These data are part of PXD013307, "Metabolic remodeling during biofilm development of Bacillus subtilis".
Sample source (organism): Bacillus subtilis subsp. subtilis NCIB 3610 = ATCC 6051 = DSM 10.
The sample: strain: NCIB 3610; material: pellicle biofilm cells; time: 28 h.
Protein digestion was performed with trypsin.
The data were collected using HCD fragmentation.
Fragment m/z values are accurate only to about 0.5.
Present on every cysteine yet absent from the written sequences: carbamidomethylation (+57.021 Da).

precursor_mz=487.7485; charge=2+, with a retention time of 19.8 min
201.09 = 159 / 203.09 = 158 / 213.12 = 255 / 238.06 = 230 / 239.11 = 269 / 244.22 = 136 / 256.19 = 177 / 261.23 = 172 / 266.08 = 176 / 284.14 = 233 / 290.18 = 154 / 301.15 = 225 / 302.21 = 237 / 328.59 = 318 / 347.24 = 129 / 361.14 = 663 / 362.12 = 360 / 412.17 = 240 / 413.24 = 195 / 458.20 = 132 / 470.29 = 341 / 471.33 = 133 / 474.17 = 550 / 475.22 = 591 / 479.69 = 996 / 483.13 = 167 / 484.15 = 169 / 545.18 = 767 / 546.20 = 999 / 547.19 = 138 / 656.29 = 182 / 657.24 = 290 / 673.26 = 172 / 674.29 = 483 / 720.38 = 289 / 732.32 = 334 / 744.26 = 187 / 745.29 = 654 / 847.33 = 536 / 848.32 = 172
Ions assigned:
y2 290.18
y3 361.14
y4 474.17
y5 545.18
y6 673.26
y7 744.26
y6-NH3 656.29
b3-H2O 284.14
b4-H2O 412.17
b5-H2O 483.13
b5-NH3 484.15
a2 203.09
a7 657.24
prec-NH3²⁺ 479.69
Peptide call: ETAQALADR (secure)
Modified residues: none
Monoisotopic mass: 973.4829 Da
Precursor mass error: -0.4 ppm
Precursor neutral mass: 973.482 Da
Order not shown by the fragments: E1-T2, D8-R9